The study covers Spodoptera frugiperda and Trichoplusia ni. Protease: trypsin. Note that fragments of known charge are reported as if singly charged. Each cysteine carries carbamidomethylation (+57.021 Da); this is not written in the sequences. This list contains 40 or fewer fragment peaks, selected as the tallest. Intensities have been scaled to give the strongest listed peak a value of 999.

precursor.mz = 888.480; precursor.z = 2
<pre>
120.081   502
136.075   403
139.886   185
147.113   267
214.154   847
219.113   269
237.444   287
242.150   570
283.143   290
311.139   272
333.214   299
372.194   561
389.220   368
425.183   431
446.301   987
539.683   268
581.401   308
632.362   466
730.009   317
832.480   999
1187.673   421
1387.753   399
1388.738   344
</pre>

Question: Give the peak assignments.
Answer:
- 147.11: y1
- 333.21: y3
- 446.30: y4
- 632.36: y6
- 832.48: y8
- 1187.67: y11
- 1387.75: y13
- 242.15: b2
- 389.22: b3
- 372.19: b3-NH3
- 214.15: a2
- 219.11: FA internal
- 120.08: immonium F

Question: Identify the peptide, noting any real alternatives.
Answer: {"QLFAEQNLTVADISVK": "almost certain, 99%"}

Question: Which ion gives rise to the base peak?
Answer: The ion at m/z 832.480 is y8, corresponding to the last 8 residues (TVADISVK), charge 1+.